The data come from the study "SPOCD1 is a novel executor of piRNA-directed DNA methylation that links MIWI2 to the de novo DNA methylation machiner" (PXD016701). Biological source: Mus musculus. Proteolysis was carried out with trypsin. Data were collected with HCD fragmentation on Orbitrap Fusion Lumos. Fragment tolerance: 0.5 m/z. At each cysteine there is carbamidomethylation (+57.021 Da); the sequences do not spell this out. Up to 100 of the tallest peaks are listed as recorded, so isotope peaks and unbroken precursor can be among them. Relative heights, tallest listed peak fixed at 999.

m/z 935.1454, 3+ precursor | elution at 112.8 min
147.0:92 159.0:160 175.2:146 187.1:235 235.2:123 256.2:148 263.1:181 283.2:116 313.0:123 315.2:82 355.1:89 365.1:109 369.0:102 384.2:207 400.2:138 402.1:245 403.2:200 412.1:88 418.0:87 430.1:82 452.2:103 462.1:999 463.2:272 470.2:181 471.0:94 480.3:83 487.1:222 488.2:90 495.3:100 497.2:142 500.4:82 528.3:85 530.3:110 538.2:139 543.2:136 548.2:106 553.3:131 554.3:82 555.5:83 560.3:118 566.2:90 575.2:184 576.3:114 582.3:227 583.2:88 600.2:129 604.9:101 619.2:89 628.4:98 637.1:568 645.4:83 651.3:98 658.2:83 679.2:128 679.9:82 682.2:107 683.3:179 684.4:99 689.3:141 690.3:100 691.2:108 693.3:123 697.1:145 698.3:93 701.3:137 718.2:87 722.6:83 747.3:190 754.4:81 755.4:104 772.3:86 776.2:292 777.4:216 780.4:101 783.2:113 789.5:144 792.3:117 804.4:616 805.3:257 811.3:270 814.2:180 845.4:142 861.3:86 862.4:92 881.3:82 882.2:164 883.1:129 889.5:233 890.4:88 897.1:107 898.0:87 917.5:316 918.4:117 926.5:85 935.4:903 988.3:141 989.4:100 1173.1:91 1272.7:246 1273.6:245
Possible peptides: {"SVVNSITGSSNVGDTLPTGQLSNIPW[Trp->Kynurenin]R": 0.90}
PTMs: oxidation to kynurenine on W26 | Molecular formula: C119H195N35O43 | Matched intensity: 32% | Cleavages seen: 14 of 26 | Protein: AP-3 complex subunit mu-1 (Ap3m1, Q9JKC8) | Protein positions: 142-168 | Protein's organism: Mus musculus | Neutral mass: 2802.414 Da | Residues whose order the peaks leave open: S1-V2, V3-N4, G8-S9, S10-L16, P17-Q20
Ions assigned:
159.0 → a2
175.2 → y1
187.1 → b2
365.1 → y2
400.2 → b4
462.1 → y3
463.2 → y3 isotope
487.1 → b5
488.2 → b5 isotope
575.2 → y4
600.2 → b6
637.1 → y11++
683.3 → b7-H2O
684.4 → b7-H2O isotope
689.3 → y5
701.3 → b7
776.2 → y6
845.4 → b9
889.5 → y7
890.4 → y7 isotope
1272.7 → y11
1273.6 → y11 isotope